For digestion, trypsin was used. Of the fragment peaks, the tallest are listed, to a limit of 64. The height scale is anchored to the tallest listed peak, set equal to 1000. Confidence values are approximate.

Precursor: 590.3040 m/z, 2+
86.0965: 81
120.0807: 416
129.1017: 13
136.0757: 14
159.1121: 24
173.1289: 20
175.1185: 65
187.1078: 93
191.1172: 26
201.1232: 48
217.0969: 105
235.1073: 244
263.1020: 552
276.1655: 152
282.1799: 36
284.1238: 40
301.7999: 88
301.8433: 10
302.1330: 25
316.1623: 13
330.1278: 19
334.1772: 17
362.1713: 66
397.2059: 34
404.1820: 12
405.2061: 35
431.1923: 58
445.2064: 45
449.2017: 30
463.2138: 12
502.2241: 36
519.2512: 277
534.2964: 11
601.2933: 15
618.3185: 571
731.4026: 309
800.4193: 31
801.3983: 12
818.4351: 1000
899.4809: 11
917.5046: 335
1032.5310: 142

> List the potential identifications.
FDVSLVNETR
Assignment confidence: near certain

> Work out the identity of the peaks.
immonium L/I at 86.0965, immonium F at 120.0807, internal-VS-CO at 159.1121, internal-SL-CO at 173.1289, y1 at 175.1185, internal-VS at 187.1078, internal-SL at 201.1232, a2 at 235.1073, b2 at 263.1020, y2 at 276.1655, internal-DVS-H2O at 284.1238, internal-DVS at 302.1330, a3 at 334.1772, b3 at 362.1713, y3 at 405.2061, b4-H2O at 431.1923, b4 at 449.2017, y4-NH3 at 502.2241, y4 at 519.2512, y5-NH3 at 601.2933, y5 at 618.3185, y6 at 731.4026, y7-H2O at 800.4193, y7 at 818.4351, y8 at 917.5046, y9 at 1032.5310

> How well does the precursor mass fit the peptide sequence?
theoretical_mz=590.3039; error=+0.3 ppm.

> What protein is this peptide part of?
Thioredoxin-like fold domain-containing protein (SMACR_05813, A0A8S8ZGF2), residues 116 to 125.